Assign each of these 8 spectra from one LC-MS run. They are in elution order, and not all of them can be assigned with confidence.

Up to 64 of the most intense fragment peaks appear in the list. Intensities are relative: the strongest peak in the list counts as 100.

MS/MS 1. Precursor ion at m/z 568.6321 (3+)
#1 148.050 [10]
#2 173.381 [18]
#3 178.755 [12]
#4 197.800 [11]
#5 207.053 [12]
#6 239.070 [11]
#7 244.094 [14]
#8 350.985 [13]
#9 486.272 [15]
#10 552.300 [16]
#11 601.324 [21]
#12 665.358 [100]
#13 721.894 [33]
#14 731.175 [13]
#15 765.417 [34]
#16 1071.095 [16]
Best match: SSSLGAVLSAHHAPGNAK
Confidence in the match: fairly confident
Assignments:
y(5): 486.272
y(12)^2: 601.324
y(14)^2: 665.358
y(15)^2: 721.894
y(16)^2: 765.417
b(3)-H2O: 244.094

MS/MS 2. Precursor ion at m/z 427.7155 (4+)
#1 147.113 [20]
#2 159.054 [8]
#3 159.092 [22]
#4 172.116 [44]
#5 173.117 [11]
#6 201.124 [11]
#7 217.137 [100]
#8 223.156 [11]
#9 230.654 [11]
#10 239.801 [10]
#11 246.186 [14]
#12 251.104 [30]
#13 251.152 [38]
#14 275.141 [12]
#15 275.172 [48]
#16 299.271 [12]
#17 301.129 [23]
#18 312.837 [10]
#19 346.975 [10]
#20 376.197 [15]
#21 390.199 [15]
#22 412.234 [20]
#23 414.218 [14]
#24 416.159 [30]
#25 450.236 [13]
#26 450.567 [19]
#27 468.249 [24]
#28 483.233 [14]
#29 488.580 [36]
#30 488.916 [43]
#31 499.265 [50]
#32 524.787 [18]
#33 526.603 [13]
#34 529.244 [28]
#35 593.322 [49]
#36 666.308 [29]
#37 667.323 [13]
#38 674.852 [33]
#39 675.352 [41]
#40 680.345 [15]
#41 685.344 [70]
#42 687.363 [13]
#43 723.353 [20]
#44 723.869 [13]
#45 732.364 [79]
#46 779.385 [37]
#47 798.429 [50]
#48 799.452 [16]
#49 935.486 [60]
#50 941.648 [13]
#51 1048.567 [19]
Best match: MIDYHLHLWSHGAK
Confidence in the match: confident
Assignments:
y(1): 147.113
y(3): 275.172
y(4): 412.234
y(5): 499.265
y(6): 685.344
y(7): 798.429
y(8): 935.486
y(8)^2: 468.249
y(9): 1048.567
y(9)^2: 524.787
y(10)^2: 593.322
y(11)^2: 674.852
y(11)^3: 450.236
y(12)^2: 732.364
y(12)^3: 488.580
y(2)-NH3: 201.124
y(12)-H2O^2: 723.353
a(2): 217.137
int. HL-CO: 223.156
int. HL: 251.152
int. YH: 301.129
int. YHL: 414.218
int. DYH: 416.159
int. IDYH: 529.244
W immonium: 159.092
y(11)^3 isotope: 450.567
y(12)^3 isotope: 488.916
y(11)^2 isotope: 675.352

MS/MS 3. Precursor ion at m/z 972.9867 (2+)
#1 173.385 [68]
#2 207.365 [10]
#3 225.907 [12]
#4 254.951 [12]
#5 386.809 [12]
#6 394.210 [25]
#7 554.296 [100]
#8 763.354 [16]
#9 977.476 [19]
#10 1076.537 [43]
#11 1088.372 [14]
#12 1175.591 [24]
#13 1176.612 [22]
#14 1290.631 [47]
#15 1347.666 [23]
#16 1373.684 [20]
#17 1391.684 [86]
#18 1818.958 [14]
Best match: ESQRFDTIVVDTPPAQAA
Confidence in the match: fairly confident
Assignments:
y(6): 554.296
b(8): 977.476
b(9): 1076.537
b(10): 1175.591
b(11): 1290.631
b(12): 1391.684
b(12)-H2O: 1373.684
int. PPAQ: 394.210

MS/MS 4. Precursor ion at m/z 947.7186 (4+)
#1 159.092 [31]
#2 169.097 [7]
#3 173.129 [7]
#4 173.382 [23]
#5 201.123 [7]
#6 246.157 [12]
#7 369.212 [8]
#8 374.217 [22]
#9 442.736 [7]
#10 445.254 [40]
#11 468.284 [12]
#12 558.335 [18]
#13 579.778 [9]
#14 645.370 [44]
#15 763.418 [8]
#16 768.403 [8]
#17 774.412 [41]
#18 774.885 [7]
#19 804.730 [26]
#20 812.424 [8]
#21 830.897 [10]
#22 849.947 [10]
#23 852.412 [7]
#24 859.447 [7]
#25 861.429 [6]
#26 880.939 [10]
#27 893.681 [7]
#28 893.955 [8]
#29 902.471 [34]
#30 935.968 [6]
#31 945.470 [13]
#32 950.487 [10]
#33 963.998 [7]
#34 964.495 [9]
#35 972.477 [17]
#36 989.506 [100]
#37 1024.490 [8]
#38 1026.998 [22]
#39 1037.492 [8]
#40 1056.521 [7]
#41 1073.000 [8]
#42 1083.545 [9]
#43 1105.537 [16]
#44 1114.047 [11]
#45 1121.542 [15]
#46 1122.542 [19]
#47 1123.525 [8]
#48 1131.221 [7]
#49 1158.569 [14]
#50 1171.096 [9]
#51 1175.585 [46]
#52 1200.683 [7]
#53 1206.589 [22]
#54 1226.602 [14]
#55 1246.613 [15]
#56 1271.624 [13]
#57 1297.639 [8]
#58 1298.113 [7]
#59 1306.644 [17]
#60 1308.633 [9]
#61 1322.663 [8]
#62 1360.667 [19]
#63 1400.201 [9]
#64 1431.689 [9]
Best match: ISPAVASWC(cam)GPKPITLGYLDGN(deam)GANAWSQESLAQAR as its M+1 isotope
Confidence in the match: fairly confident
Assignments:
y(2): 246.157
y(3): 374.217
y(4): 445.254
y(5): 558.335
y(6): 645.370
y(7): 774.412
y(8): 902.471
y(9): 989.506
y(10): 1175.585
y(11): 1246.613
y(12): 1360.667
y(13): 1431.689
y(16)^2: 830.897
b(2): 201.123
b(4): 369.212
b(5): 468.284
b(8): 812.424
b(9): 972.477
b(26)^2: 1306.644
y(8)-H2O^2: 442.736
y(10)-NH3: 1158.569
y(10)-NH3^2: 579.778
y(25)-NH3^2: 1322.663
b(21)-H2O^2: 1083.545
b(26)-H2O^2: 1297.639
a(2): 173.129
int. PA: 169.097
W immonium: 159.092

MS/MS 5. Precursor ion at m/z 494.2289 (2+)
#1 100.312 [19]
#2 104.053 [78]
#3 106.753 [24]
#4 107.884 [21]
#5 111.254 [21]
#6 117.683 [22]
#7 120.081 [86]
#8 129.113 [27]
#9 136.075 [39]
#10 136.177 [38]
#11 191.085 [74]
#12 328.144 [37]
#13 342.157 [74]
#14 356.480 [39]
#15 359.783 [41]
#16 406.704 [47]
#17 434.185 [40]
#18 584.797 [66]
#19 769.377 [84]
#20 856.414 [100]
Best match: MSGWLAHW
Confidence in the match: leaning
Assignments:
y(2): 342.157
y(6): 769.377
y(7): 856.414
a(2): 191.085
M immonium: 104.053

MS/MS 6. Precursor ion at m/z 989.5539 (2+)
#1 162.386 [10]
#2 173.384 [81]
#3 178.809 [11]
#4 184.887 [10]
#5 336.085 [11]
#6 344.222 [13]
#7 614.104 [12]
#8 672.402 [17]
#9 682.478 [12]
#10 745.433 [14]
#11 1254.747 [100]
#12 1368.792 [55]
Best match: YLFSVNPGTTLLGQLGGIK
Confidence in the match: tentative
Assignments:
y(7): 672.402
y(13): 1254.747
y(14): 1368.792

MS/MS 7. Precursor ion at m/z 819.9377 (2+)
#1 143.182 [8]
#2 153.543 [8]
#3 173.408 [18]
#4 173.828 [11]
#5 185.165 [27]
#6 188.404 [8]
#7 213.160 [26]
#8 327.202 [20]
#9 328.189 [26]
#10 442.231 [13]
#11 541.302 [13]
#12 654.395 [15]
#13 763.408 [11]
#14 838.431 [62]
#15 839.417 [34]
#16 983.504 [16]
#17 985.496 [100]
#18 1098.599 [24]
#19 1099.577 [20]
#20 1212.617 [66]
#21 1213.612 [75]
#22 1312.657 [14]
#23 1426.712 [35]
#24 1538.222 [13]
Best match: VINVN(deam)LFGTFNMLR
Confidence in the match: leaning
Runners-up: VIN(deam)VNLFGTFNMLR, doubtful
The doubt is over which residue is modified.
Assignments for the leading candidate:
y(7): 838.431
y(8): 985.496
y(10): 1213.612
y(11): 1312.657
y(12): 1426.712
b(2): 213.160
b(3): 327.202
b(5): 541.302
b(6): 654.395
a(2): 185.165
int. VN(deam)L: 328.189
int. INVN(deam): 442.231

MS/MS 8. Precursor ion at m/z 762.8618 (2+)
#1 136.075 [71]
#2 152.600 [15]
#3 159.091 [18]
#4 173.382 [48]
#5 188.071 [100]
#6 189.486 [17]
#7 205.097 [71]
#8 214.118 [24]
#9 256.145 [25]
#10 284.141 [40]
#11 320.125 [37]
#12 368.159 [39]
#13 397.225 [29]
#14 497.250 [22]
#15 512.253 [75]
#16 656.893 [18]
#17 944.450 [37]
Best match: VNPWIDLGFDYW
Confidence in the match: fairly confident
Assignments:
y(1): 205.097
y(2): 368.159
b(2): 214.118
b(4): 497.250
int. GFD: 320.125
int. PWI: 397.225
int. PWID: 512.253
Y immonium: 136.075
W immonium: 159.091

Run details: The sample originates from Ferrimicrobium acidiphilum DSM 19497. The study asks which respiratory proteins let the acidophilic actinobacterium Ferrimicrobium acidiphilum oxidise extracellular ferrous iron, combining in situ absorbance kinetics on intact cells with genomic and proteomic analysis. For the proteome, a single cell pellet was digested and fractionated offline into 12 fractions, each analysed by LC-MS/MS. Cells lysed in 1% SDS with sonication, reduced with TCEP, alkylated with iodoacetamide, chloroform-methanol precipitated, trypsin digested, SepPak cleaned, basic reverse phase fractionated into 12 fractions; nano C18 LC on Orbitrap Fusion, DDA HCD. The sample: strain: DSM 19497; material: cells. Digestion enzyme: trypsin. Which instrument and fragmentation? Orbitrap Fusion and HCD.